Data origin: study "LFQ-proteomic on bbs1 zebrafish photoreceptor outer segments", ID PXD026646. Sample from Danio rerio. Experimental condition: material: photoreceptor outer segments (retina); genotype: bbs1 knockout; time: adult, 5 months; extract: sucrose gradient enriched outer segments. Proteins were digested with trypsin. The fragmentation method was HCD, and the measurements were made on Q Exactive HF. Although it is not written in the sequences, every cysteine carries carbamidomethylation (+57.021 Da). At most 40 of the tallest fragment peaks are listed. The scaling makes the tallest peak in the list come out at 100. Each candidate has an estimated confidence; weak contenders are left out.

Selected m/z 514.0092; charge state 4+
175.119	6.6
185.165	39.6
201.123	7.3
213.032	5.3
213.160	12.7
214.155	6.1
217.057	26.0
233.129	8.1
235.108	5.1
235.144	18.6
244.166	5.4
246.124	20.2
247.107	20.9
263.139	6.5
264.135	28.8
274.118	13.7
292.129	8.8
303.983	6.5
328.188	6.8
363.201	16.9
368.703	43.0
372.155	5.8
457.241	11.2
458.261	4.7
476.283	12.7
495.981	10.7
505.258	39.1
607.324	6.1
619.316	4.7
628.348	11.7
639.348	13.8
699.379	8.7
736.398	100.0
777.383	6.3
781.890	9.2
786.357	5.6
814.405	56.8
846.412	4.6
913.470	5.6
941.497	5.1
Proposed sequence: VYVEGYESGKPDDELKPK
How sure: good
Modified residues: none
Chemical formula: C92H141N21O32
Explained intensity: 9%
Backbone bonds with an ion: 6 of 17
Explained peaks: 244.166 [y2] | 941.497 [y8] | 607.324 [y11^2+] | 781.890 [y14^2+] | 846.412 [y15^2+] | 263.139 [b2] | 235.144 [a2]